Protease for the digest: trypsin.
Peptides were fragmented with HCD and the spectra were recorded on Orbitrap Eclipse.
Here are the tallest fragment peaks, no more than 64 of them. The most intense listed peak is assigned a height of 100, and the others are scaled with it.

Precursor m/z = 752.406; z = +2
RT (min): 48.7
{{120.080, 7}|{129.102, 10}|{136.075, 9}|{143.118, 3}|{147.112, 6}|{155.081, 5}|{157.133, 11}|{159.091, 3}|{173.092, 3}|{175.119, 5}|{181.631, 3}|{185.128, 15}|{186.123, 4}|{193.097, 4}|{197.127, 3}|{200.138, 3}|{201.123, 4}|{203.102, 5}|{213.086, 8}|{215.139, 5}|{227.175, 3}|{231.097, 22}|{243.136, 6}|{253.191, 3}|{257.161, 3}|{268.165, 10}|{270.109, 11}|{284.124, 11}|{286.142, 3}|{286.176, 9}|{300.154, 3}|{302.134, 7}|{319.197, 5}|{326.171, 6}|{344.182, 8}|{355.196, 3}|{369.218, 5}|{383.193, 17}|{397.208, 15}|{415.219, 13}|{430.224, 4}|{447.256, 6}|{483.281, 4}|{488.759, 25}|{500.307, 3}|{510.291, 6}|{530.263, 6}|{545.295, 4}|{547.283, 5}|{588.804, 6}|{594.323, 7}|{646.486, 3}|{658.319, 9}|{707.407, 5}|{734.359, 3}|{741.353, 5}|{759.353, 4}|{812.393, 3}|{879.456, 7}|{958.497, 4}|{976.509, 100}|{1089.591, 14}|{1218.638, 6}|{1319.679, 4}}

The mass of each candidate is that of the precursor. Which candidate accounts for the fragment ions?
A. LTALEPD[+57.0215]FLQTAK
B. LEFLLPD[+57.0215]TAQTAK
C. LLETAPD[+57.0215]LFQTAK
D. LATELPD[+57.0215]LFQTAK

Option D. Count of matched b and y ions: 10 for A, 4 for B, 9 for C and 15 for D.

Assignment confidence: good
Labelled peaks: 147.112: y1, 319.197: y3, 447.256: y4, 594.323: y5, 707.407: y6, 879.456: y7, 976.509: y8, 488.759: y8²⁺, 1089.591: y9, 545.295: y9²⁺, 1218.638: y10, 1319.679: y11, 185.128: b2, 286.176: b3, 415.219: b4, 129.102: y1-H2O, 200.138: y2-H2O, 201.123: y2-NH3, 430.224: y4-NH3, 958.497: y8-H2O, 268.165: b3-H2O, 397.208: b4-H2O, 510.291: b5-H2O, 157.133: a2, 155.081: internal AT-H2O, 173.092: internal AT, 203.102: internal TE-CO, 213.086: internal TE-H2O, 215.139: internal EL-CO, 231.097: internal TE, 243.136: internal EL, 270.109: internal PD[+57.0215], 284.124: internal ATE-H2O, 286.142: internal D[+57.0215]L, 302.134: internal ATE, 326.171: internal TEL-H2O, 344.182: internal TEL, 383.193: internal LPD[+57.0215], 530.263: internal PD[+57.0215]LF, 658.319: internal PD[+57.0215]LFQ, 120.080: Imm-F